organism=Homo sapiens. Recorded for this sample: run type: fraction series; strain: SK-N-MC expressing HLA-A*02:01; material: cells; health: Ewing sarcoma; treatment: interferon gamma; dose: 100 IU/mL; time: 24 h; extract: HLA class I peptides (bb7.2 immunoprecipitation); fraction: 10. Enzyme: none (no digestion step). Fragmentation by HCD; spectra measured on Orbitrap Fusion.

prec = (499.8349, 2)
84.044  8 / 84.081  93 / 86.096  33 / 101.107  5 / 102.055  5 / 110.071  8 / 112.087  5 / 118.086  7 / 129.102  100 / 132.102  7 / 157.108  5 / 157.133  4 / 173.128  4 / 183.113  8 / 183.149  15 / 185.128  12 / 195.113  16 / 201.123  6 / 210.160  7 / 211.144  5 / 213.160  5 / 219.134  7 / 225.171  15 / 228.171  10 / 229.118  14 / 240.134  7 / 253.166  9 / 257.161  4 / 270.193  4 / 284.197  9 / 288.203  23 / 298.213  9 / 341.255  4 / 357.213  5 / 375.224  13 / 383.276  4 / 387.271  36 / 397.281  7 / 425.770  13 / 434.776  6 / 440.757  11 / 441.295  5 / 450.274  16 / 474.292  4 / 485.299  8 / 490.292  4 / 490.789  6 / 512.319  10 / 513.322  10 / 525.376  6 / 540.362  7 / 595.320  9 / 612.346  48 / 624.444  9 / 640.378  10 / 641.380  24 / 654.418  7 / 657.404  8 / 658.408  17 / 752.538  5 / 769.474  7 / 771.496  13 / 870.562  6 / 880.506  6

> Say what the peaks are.
y1	118.09
y3	375.22
y4	474.29
y6	658.41
y7	771.50
y8	870.56
b2	228.17
b3	341.26
b5	525.38
b6	624.44
b7	752.54
b8^2+	441.30
y2-18	229.12
y3-18	357.21
b2-18	210.16
b2-17	211.14
a1	101.11
VLA internal	284.20
LAL internal	298.21
VLAL internal	397.28
Imm-E-18	84.04
Imm-K-17	84.08
Imm-L/I	86.10
Imm-E	102.06

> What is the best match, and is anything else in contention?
{"KVLALVKEV": "secure, 99%"}

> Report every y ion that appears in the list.
y1, y3, y4, y6, y7 and y8.

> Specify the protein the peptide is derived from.
Phosphoinositide 3-kinase regulatory subunit 4 (PIK3R4, Q99570), residues 443 to 451.

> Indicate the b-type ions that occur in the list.
b2, b3, b5, b6, b7 and b8.